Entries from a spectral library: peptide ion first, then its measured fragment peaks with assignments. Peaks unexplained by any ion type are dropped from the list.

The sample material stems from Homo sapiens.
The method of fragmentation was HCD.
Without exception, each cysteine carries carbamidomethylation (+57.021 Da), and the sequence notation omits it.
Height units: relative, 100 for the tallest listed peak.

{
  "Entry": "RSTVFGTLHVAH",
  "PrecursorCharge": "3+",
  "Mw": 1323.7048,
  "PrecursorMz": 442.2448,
  "mzs": [110.072, 120.081, 156.077, 187.145, 205.098, 209.105, 209.140, 215.140, 223.157, 227.115, 232.125, 237.135, 251.151, 288.134, 288.667, 306.146, 308.173, 317.195, 324.678, 326.184, 327.182, 330.186, 339.191, 345.189, 350.220, 352.199, 358.697, 366.196, 367.703, 409.221, 416.263, 421.257, 426.247, 432.233, 436.240, 444.258, 451.268, 463.242, 491.272, 500.274, 549.809, 563.331, 576.327, 585.326, 591.328, 620.353, 648.349, 677.377, 716.382, 721.401, 731.386, 734.398, 749.396, 834.485, 844.470, 862.479, 881.465],
  "intensities": [84, 95, 64, 6, 5, 8, 12, 3, 3, 49, 45, 20, 14, 4, 16, 4, 17, 6, 3, 36, 10, 3, 6, 38, 11, 13, 5, 3, 9, 8, 40, 7, 3, 4, 21, 100, 3, 46, 6, 21, 6, 12, 16, 4, 20, 7, 41, 10, 16, 16, 20, 18, 37, 22, 6, 29, 6],
  "label": ["imm. H", "imm. F", "y1+", "TL-CO internal", "FG internal", "y2-H2O+", "HV-CO internal", "TL internal", "LH-CO internal", "y2+", "y4++", "HV internal", "LH internal", "FGT-H2O internal", "y5++", "FGT internal", "y3-H2O+", "a3+", "b6++", "y3+", "b3-H2O+", "y6-H2O++", "y6++", "b3+", "LHV internal", "TLH internal", "y7-H2O++", "b7-H2O++", "y7++", "GTLH internal", "a4+", "LHVA internal", "b4-H2O+", "y8-H2O++", "precursor-H2O+++", "b4+", "TLHV internal", "y4+", "b9-H2O++", "b9++", "b10++", "a5+", "y5+", "b11++", "b5+", "a6+", "b6+", "y6+", "y7-H2O+", "a7+", "b7-H2O+", "y7+", "b7+", "a8+", "b8-H2O+", "b8+", "y8+"]
}
Confidence in the match: secure